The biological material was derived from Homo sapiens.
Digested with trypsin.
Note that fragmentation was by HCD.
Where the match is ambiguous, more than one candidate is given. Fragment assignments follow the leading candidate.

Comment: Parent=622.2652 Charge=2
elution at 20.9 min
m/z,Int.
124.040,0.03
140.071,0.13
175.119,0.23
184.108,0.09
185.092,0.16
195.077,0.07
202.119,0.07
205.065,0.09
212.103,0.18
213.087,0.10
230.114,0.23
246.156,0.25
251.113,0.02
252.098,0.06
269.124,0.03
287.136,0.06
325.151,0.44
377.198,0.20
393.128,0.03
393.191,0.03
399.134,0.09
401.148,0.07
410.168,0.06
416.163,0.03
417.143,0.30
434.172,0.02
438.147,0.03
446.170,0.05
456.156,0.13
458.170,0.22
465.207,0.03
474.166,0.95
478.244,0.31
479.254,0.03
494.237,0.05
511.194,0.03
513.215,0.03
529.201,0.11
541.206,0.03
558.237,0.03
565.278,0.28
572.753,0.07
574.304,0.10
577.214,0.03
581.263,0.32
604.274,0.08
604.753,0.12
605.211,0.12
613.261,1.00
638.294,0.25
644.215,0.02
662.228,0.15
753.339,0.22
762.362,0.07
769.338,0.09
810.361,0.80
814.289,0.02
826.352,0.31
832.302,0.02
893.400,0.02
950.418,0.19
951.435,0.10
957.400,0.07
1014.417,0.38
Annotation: 175.119 -> y1 +R; 246.156 -> y2 +A; 377.198 -> y3 +M; 478.244 -> y4 +T; 565.278 -> y5 +S; 753.339 -> y7 +MG; 810.361 -> y8 +G; 957.400 -> y9 +M(ox); 1014.417 -> y10 +G; 558.237 -> y11 2+ +T; 230.114 -> b2 +QT; 287.136 -> b3 +G; 434.172 -> b4 +M(ox); 893.400 -> y9-CH4SO; 950.418 -> y10-CH4SO; 212.103 -> b2-H2O; 213.087 -> b2-NH3; 269.124 -> b3-H2O; 416.163 -> b4-H2O; 417.143 -> b4-NH3; 474.166 -> b5-NH3; 605.211 -> b6-NH3; 662.228 -> b7-NH3; 202.119 -> a2; 613.261 -> parent-H2O 2+; 205.065 -> int. GM(ox); 393.128 -> int. GM(ox)GM
Proposed sequence: QTGM(ox)GMGSTMAR
Probability correct: 0.99
Modifications: oxidation on M4; Chemical formula: C46H82N16O18S3; Theoretical neutral mass: 1242.5155 Da; Matched intensity: 64%; Bonds covered: 10 of 11; Source protein: Solute carrier family 22 member 6 (SLC22A6, Q4U2R8); Protein positions: 455-466; Species: Homo sapiens; Stretches of unproven order: M6-G7